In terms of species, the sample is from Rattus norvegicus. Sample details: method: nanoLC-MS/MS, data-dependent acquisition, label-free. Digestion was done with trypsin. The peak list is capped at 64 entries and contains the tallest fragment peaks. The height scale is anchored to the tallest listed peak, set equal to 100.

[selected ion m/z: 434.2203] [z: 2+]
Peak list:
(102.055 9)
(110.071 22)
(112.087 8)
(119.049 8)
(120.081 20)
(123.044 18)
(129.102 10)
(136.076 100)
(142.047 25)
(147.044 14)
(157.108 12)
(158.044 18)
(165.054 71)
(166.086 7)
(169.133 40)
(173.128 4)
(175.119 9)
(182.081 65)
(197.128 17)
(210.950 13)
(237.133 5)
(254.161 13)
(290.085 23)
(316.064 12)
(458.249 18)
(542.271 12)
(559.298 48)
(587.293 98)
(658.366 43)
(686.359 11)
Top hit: RPFGEVY
Estimated confidence: 95%
Chemical formula: C41H58N10O11 | Mass error: -3.0 ppm | Cleavages seen: 4 of 6 | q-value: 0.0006 | From protein: Alpha-2-HS-glycoprotein (Ahsg, P24090) | Location: 72-78 | Taxon: Rattus norvegicus | Neutral mass: 866.426 Da | Cleavage: one end was not made by the enzyme | Stretches of unproven order: R1-P2, F3-G4
Peak annotations:
m/z 102.055: immonium E
m/z 112.087: immonium R-NH3
m/z 120.081: immonium F
m/z 136.076: immonium Y
m/z 182.081: y1
m/z 237.133: b2-NH3
m/z 254.161: b2
m/z 458.249: b4
m/z 559.298: a5
m/z 587.293: b5
m/z 658.366: a6
m/z 686.359: b6